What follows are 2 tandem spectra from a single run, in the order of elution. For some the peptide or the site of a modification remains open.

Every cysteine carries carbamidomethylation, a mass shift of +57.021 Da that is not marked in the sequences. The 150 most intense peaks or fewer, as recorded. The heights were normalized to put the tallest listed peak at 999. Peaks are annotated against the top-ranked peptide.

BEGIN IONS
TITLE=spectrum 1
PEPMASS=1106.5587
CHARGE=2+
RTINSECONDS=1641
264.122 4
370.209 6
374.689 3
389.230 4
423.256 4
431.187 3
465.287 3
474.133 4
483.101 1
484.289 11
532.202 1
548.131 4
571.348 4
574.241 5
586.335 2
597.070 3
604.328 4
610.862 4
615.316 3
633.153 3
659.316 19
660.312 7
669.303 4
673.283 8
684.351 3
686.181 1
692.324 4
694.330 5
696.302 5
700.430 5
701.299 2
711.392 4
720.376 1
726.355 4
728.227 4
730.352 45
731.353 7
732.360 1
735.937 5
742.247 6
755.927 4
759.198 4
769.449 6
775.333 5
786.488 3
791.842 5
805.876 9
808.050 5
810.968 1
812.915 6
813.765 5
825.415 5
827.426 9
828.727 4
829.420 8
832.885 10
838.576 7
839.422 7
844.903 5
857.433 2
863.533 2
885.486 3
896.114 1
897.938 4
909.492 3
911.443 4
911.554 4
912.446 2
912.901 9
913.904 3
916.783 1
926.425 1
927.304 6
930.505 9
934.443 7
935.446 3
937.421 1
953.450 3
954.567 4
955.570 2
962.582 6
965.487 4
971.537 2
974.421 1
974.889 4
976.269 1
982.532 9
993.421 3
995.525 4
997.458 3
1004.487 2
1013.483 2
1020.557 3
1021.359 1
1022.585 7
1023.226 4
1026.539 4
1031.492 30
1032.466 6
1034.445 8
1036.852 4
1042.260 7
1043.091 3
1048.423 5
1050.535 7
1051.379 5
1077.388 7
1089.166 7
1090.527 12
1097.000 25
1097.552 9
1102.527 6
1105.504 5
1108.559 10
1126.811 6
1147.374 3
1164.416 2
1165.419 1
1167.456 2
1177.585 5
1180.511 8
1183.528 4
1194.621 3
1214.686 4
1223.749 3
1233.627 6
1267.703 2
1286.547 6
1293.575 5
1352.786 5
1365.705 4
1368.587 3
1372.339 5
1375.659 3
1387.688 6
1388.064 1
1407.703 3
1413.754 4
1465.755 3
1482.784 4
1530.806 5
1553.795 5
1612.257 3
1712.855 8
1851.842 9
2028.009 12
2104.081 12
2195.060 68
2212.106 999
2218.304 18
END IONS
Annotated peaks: b4 370.209 | b5-18 465.287 | y6 659.316 | b7 711.392 | y7 730.352 | y7+i 731.353 | y7+2i 732.360 | b8 825.415 | y8 829.420 | y11 1090.527 | parent-18(2+) 1097.552 | y14 1387.688 | b15-17 1465.755 | b15 1482.784 | b16 1553.795 | parent 2212.106
Ranking:
- GQLAINNNPLSSSSVAPDANSR	60%

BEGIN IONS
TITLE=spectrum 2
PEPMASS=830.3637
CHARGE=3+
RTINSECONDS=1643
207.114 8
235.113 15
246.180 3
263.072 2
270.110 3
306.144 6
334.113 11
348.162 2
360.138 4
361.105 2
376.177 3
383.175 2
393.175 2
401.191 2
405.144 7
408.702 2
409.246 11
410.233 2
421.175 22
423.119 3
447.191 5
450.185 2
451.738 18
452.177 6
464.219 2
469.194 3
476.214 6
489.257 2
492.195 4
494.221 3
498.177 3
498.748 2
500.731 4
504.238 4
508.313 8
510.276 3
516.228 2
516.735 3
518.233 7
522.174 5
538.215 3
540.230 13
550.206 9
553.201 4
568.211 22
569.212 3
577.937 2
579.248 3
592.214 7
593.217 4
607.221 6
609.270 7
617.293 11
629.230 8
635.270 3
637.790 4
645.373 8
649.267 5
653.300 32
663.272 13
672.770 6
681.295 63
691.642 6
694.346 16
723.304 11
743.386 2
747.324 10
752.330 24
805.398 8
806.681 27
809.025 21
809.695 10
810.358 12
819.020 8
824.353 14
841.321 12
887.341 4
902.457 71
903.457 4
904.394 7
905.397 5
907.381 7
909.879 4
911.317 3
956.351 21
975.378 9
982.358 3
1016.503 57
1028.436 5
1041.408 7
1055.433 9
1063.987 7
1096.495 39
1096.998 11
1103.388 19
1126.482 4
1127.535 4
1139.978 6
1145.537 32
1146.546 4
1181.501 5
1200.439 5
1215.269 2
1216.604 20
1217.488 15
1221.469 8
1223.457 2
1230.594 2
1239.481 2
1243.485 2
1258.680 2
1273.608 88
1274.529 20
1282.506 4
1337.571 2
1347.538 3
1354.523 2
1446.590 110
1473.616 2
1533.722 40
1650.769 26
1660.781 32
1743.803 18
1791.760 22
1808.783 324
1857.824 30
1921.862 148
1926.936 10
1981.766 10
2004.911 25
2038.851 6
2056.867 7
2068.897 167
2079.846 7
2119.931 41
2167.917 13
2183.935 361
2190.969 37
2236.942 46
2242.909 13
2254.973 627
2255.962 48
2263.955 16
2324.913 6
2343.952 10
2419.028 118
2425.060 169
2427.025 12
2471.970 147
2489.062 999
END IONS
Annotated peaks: a2 207.114 | y2 246.180 | internal DM[+15.9949] 263.072 | b3 306.144 | a4 393.175 | y3 409.246 | b4 421.175 | internal ADM[+15.9949]I 447.191 | y7(2+) 451.738 | internal PCHV 494.221 | y4 508.313 | b5-18 550.206 | b5 568.211 | b5+i 569.212 | b6-64 617.293 | y5 645.373 | a6 653.300 | b6 681.295 | y19(3+) 752.330 | y6 805.398 | y20(3+) 806.681 | parent-64(3+) 809.025 | parent-18(3+) 824.353 | b7 841.321 | y7 902.457 | y7+i 903.457 | b8 956.351 | y8 1016.503 | b9 1103.388 | y9-18 1127.535 | y9 1145.537 | y9+i 1146.546 | y11 1273.608 | y13 1533.722 | y15-17 1791.760 | y15 1808.783 | y16 1921.862 | b17 1981.766 | y17-64 2004.911 | y17 2068.897 | y18-64 2119.931 | y18 2183.935 | y19-64 2190.969 | y19-18 2236.942 | y19 2254.973 | y19+i 2255.962 | parent 2489.062
Ranking:
- AYADM[+15.9949]ICDM[+15.9949]LGAENPCHVYVK	99%
Elemental formula: C105H161N27O35S4
Calculated monoisotopic mass: 2488.0531 Da
Precursor mass error: +6.5 ppm

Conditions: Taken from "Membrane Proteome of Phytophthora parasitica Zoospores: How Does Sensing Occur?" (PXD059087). The sample originates from Phytophthora nicotianae. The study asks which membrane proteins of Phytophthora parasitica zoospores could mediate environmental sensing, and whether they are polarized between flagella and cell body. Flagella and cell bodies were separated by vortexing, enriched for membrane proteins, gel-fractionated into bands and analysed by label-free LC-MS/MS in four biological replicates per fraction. Flagella and cell bodies separated, membrane proteins enriched (Mem-PER kit), SDS-PAGE gel bands trypsin-digested, C18 desalted; nanoElute C18 Aurora column, timsTOF Pro, positive DDA-PASEF, PEAKS label-free quantification. Conditions of this sample: material: zoospore flagella membrane fraction; time: zoospore stage; medium: V8 liquid medium, then 2% water agar for 7 days, zoospores released in water; extract: membrane-enriched (Mem-PER), SDS-PAGE gel band in-gel tryptic digest. Proteins were digested with trypsin. Measurements were performed with timsTOF Pro as the instrument.